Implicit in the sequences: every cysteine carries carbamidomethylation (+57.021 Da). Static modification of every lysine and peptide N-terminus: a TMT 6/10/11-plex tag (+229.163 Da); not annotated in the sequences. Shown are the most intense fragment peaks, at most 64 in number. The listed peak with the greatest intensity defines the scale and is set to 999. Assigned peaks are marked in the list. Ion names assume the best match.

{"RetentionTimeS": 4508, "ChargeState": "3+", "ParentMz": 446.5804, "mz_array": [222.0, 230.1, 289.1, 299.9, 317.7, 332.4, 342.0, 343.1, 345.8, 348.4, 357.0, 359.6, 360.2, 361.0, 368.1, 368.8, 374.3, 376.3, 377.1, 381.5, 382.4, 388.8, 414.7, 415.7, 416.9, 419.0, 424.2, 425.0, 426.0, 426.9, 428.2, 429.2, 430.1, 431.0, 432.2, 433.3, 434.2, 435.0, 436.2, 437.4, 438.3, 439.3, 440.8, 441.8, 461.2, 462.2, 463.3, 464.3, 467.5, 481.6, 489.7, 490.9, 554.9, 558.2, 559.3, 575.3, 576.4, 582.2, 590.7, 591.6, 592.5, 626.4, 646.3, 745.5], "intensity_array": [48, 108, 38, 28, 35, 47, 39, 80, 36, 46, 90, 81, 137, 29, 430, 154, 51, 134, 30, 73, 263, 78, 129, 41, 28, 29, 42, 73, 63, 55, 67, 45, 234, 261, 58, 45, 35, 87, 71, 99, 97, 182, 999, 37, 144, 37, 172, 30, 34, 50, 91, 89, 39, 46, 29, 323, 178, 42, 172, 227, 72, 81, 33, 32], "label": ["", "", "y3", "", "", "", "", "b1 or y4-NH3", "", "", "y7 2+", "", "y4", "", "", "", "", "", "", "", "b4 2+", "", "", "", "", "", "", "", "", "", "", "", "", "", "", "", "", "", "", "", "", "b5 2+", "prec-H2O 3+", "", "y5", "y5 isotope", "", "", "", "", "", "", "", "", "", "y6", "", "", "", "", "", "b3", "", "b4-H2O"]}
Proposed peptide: LPWHNTAGGR
Confidence in the match: 99%
Other contenders: -
Modifications: only the fixed ones | Molecular formula: C57[13C]4H93N18[15N]O15 | Share of listed intensity explained: 36% | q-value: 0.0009 | Source protein: Protein TANC1 (TANC1, Q9C0D5) | Position in protein: 342-351 | Taxon: Homo sapiens | Neutral mass: 1336.719 Da | Order taken from the database: L1-W3, G8-R10

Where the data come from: The sample was prepared from Homo sapiens. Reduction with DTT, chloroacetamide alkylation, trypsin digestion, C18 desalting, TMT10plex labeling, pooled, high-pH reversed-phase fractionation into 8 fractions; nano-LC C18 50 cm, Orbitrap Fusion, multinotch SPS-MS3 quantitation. Peptides were generated by digestion with trypsin. Instrument used: Orbitrap Fusion. Fragmentation used: CID. Expect fragment mass errors of up to 0.5 m/z.